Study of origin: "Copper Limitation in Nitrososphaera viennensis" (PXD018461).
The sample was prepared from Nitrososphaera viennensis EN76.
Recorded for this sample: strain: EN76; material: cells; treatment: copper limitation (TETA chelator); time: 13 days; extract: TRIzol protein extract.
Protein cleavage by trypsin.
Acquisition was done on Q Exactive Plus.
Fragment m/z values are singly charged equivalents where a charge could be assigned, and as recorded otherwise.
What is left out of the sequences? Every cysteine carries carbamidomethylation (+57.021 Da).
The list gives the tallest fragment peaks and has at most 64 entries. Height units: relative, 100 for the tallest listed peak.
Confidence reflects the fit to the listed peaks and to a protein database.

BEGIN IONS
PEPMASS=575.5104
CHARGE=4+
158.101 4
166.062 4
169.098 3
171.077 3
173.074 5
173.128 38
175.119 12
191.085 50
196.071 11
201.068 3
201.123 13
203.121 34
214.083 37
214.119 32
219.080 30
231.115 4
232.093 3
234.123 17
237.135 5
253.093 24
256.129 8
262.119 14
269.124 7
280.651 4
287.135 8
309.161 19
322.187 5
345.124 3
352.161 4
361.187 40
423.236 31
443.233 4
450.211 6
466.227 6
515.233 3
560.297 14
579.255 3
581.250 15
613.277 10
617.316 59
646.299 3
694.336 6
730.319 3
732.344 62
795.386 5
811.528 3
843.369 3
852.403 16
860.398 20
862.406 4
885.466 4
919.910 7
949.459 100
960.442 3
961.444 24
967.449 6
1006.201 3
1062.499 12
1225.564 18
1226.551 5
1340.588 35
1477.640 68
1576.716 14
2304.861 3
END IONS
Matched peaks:
mz,ion
175.119,y(1)
322.187,y(2)
423.236,y(3)
560.297,y(4)
280.651,y(4)^2
617.316,y(5)
309.161,y(5)^2
732.344,y(6)
860.398,y(7)
961.444,y(8)
1062.499,y(9)
1225.564,y(10)
1340.588,y(11)
1477.640,y(12)
1576.716,y(13)
646.299,y(16)^3
232.093,b(3)
843.369,y(7)-17
730.319,y(12)-18^2
960.442,y(16)-17^2
214.083,b(3)-18
345.124,b(4)-18
191.085,internal SM-28
201.068,internal SM-18
203.121,internal MV-28
214.119,internal VN
219.080,internal SM
231.115,internal MV
234.123,internal NF-28
237.135,internal VH
253.093,internal HD
262.119,internal NF
352.161,internal VHD
361.187,internal VNF
Peptide call: GSSMVNFVHDYTTQDGHTFR [0.99]
Theoretical neutral mass: 2298.0124 Da | Cleavages seen: 15 of 19 | Source protein: 30S ribosomal protein S3ae (rps3ae, A0A060HH27) | Residues: 107-126 | Order not fixed by the main ion series: G1-S3, V5-F7